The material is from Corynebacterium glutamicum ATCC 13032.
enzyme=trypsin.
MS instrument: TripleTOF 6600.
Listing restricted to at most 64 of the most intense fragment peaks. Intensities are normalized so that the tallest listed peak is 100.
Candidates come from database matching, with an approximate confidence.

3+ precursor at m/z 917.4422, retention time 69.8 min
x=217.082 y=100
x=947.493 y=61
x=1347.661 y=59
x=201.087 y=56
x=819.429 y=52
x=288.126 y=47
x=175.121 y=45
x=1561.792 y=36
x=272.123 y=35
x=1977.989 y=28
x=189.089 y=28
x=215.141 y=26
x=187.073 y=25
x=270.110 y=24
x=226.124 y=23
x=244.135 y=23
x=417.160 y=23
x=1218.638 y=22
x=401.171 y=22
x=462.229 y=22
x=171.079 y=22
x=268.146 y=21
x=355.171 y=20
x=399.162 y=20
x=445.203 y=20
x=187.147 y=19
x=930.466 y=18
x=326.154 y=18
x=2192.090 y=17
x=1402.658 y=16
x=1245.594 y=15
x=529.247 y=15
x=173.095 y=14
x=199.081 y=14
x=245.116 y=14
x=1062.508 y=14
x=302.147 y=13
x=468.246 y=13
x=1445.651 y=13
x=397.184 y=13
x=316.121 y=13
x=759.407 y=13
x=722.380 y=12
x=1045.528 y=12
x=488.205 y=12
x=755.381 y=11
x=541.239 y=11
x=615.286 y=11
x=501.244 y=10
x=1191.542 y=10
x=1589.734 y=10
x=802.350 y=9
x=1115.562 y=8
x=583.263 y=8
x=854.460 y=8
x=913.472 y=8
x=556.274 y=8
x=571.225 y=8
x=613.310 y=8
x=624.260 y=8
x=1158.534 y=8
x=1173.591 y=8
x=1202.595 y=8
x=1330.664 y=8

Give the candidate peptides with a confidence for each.
TDAEAATLITSDVDERDQPFITGER
Confidence: 0.99

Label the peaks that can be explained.
y1 (175.12); y4 (462.23); y6 (722.38); y7 (819.43); y8 (947.49); y9 (1062.51); y10 (1218.64); y11 (1347.66); y17 (1977.99); y19 (2192.09); b2 (217.08); b4 (417.16); b5 (488.21); y4-NH3 (445.20); y8-NH3 (930.47); y11-NH3 (1330.66); y12-NH3 (1445.65); b3-H2O (270.11); a2 (189.09); int. DA (187.07); int. AE (201.09); int. AEA (272.12)

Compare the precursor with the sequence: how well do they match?
Against the calculated m/z of 917.4420, the error is +0.2 ppm.

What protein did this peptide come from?
Isocitrate lyase (aceA, P42449), residues 231 to 255.

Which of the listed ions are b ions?
b2, b4 and b5.